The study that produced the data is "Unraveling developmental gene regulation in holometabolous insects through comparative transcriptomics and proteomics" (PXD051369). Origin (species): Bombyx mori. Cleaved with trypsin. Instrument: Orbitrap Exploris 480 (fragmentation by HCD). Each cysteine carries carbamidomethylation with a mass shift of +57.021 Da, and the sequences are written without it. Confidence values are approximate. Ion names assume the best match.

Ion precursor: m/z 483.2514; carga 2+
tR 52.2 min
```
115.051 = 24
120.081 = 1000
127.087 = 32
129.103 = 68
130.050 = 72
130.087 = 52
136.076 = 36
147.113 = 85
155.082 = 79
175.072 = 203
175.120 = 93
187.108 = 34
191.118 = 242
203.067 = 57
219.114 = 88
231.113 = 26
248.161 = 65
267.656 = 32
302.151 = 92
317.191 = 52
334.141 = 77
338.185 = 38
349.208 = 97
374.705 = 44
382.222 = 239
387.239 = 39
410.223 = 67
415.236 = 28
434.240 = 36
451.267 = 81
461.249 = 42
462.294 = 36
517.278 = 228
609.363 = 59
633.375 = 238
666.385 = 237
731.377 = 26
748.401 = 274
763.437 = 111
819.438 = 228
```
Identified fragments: 120.08 [immonium F]; 127.09 [internal PG-CO]; 129.10 [y_1-H2O]; 130.09 [y_1-NH3]; 147.11 [y_1]; 155.08 [internal PG]; 175.07 [a_2]; 203.07 [b_2]; 248.16 [y_2]; 302.15 [internal PGF]; 349.21 [y_3]; 382.22 [y_7++]; 415.24 [internal PGFI]; 462.29 [y_4]; 609.36 [y_5]; 666.39 [y_6]; 763.44 [y_7]
Assignment: DSPGFITTK
Assignment confidence: firm
Not ruled out: none close
Modified residues: none
Molecular formula: C43H68N10O15
Monoisotopic mass: 964.4866 Da
Error: +1.7 ppm
Bond coverage: 7 of 8
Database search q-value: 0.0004
Observed mass: 964.488 Da